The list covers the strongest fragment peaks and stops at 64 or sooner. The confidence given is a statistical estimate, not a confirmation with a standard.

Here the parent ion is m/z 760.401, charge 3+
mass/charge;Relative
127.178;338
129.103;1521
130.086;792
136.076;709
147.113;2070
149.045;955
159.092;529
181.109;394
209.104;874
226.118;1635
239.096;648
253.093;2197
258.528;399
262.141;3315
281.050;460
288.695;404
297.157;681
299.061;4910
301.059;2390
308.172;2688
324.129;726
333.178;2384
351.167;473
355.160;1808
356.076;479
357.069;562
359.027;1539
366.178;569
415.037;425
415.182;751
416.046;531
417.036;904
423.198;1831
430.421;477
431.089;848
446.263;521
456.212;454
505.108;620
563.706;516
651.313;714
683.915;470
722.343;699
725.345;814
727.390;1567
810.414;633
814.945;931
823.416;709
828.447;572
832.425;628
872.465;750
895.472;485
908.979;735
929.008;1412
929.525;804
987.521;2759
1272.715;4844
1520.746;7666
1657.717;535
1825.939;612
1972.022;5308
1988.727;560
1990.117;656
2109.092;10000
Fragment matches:
* 147.113 = y1
* 262.141 = y2
* 333.178 = y3
* 446.263 = y4
* 1272.715 = y11
* 814.945 = y15++
* 872.465 = y16++
* 929.008 = y17++
* 1972.022 = y18
* 2109.092 = y19
* 308.172 = b3
* 423.198 = b4
* 651.313 = b6
* 722.343 = b7
* 1520.746 = b14
* 810.414 = b15++
* 129.103 = y1-H2O
* 130.086 = y1-NH3
* 181.109 = int. AH-CO
* 209.104 = int. AH
* 253.093 = int. HD
* 366.178 = int. HDL
* 415.182 = int. DLDA
Putative IDs:
1. VAHDLDAIGDEREVVLTLADK | 99%
Formula: C98H163N27O35; Backbone bonds with an ion: 13 of 20; Source protein: U4/U6.U5 tri-snRNP-associated protein 1 (LOC113497625, A0A7E5VXF9); Location: 262-282; Observed mass: 2278.181 Da

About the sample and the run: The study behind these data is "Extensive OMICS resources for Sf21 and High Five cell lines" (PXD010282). Species in the dataset: Spodoptera frugiperda and Trichoplusia ni. Recorded for this sample: strain: High Five; material: cells; extract: tryptic peptides, high pH reversed-phase prefractionated; method: MaxQuant Andromeda peak list, HCD FTMS. The proteins had been digested by trypsin. Processing: isotope clusters collapsed and converted to charge 1; other peaks left as measured.